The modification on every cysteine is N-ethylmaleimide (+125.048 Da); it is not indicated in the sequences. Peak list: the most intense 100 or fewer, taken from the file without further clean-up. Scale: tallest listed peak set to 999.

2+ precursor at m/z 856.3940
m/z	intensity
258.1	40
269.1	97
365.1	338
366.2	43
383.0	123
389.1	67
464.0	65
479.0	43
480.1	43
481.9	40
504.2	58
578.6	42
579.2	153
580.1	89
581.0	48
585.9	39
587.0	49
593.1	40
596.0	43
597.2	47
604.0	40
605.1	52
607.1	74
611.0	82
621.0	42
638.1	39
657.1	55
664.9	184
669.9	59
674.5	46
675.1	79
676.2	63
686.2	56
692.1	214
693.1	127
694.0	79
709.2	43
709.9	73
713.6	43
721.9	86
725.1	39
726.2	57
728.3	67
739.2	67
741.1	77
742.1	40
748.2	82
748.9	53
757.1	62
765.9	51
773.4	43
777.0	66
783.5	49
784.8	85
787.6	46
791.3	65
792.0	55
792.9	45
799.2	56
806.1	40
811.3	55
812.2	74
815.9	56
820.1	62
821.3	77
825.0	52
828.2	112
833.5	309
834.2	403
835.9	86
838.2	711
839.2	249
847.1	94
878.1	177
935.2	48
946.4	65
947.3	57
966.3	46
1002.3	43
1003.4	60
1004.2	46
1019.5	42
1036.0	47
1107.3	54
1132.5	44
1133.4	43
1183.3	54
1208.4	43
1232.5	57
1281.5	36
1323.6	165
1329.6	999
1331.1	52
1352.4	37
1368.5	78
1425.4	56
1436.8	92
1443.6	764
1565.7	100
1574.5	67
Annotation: 504.2 is y4; 834.2 is y8; 1232.5 is y11 +CGI; 1329.6 is y12 +P; 1443.6 is y13 +N; 1574.5 is y14 +M; 269.1 is b2 +HM; 383.0 is b3 +N; 878.1 is b7; 935.2 is b8 +G; 1107.3 is b10 +TA; 1208.4 is b11 +T; 1323.6 is b12 +D; 1436.8 is b13 +I; 1565.7 is b14 +E; 258.1 is y2-H2O; 365.1 is b3-H2O; 748.2 is b6-NH3; 1019.5 is b9-NH3; 847.1 is prec-H2O^2+
Matches:
- HMNPCGIGTATDIEK 99%
Modifications: only the fixed ones; Chemical formula: C71H114N20O25S2; Monoisotopic mass: 1710.7705 Da; Precursor mass error: +1.7 ppm; Matched intensity: 39%; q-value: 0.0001

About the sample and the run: Enzyme: trypsin. Data were collected with CID fragmentation on Orbitrap Fusion Lumos. MS2 resolution: low (0.5 m/z tolerance).